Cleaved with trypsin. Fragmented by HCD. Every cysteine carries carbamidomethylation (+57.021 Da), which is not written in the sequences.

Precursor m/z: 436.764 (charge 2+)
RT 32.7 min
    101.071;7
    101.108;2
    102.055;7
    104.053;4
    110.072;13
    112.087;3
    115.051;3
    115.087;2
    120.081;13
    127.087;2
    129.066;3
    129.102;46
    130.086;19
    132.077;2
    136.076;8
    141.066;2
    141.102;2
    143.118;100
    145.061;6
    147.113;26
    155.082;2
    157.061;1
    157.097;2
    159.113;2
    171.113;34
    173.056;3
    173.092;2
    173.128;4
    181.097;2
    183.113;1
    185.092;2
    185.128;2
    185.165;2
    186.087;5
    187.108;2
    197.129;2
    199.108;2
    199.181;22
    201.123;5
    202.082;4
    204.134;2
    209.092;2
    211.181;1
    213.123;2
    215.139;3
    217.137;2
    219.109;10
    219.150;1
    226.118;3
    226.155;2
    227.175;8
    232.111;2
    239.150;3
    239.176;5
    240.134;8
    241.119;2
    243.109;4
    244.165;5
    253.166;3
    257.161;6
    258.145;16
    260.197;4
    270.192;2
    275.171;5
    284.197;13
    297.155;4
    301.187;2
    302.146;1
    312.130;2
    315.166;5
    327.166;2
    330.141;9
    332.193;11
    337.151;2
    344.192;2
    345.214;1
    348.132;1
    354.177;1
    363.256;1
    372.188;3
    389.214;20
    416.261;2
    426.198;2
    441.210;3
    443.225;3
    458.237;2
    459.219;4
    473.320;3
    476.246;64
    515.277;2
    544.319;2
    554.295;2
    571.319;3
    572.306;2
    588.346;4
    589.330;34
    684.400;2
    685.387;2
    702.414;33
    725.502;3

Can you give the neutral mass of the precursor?
It comes to 871.513 Da, via (m/z − 1.00728) × 2.

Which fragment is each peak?
101.071 immonium Q, 101.108 immonium K, 115.051 int. GG, 129.102 y1-H2O+, 130.086 y1-NH3+, 143.118 a2+, 145.061 int. SG, 147.113 y1+, 171.113 b2+, 173.128 int. LS-CO, 183.113 int. LS-H2O, 186.087 int. GQ, 199.181 int. IL-CO, 201.123 int. LS, 202.082 int. SGG, 227.175 int. IL, 243.109 int. GGQ, 257.161 y2-H2O+, 258.145 y2-NH3+, 275.171 y2+, 284.197 b3+, 315.166 y3-NH3+, 330.141 int. SGGQ, 332.193 y3+, 372.188 y4-NH3+, 389.214 y4+, 458.237 y5-H2O+, 459.219 y5-NH3+, 476.246 y5+, 571.319 y6-H2O+, 572.306 y6-NH3+, 589.330 y6+, 684.400 y7-H2O+, 685.387 y7-NH3+, 702.414 y7+

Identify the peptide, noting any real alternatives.
GILLSGGQK - 99%

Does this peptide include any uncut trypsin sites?
No missed cleavages.

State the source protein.
ATP-binding cassette sub-family B member 10, mitochondrial (Abcb10, Q9JI39), residues 596 to 604.

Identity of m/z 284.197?
The ion b3+ gives the peak at m/z 284.197; it corresponds to the first 3 residues (GIL), charge 1+.